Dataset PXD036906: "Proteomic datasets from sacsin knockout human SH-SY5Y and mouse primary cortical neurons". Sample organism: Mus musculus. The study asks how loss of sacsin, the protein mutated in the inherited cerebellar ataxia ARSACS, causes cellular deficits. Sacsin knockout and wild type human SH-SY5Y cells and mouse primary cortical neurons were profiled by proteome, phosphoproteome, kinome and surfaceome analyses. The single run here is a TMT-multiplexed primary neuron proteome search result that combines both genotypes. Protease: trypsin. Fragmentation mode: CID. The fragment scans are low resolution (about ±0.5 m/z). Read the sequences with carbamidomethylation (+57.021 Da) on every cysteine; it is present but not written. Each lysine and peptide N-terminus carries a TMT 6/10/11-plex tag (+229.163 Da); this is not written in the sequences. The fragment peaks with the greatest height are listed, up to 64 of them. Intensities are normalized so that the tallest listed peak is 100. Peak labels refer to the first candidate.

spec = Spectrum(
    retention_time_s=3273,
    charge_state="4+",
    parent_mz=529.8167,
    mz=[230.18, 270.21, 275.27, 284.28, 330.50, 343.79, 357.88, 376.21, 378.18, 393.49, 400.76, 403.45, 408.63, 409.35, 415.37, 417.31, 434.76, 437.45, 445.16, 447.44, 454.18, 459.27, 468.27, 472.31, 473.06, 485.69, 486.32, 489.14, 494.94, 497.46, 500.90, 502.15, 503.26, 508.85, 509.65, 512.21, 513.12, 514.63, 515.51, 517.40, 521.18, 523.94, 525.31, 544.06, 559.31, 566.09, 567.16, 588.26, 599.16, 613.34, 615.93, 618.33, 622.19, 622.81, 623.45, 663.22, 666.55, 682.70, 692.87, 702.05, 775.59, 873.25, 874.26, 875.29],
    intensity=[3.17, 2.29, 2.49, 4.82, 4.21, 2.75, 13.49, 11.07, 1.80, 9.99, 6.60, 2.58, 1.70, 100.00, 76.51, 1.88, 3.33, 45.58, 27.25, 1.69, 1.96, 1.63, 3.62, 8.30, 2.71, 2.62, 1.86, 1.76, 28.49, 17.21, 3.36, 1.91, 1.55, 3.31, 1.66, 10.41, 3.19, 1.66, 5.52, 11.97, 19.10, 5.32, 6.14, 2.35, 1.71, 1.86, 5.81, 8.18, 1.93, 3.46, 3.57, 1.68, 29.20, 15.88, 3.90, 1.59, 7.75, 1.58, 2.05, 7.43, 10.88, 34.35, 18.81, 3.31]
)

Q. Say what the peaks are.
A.
y9	873.25
y9++	437.45
y10++	615.93
y11++	666.55
y12++	702.05
y13++	775.59
b3++	284.28
b4++	357.88
b5++	393.49
b7++	622.81
y5-NH3	588.26
y4-NH3 or y13+++	517.40
y9 M+1	874.26

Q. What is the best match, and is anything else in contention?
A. HSLFATKPGGGALVFR [99%]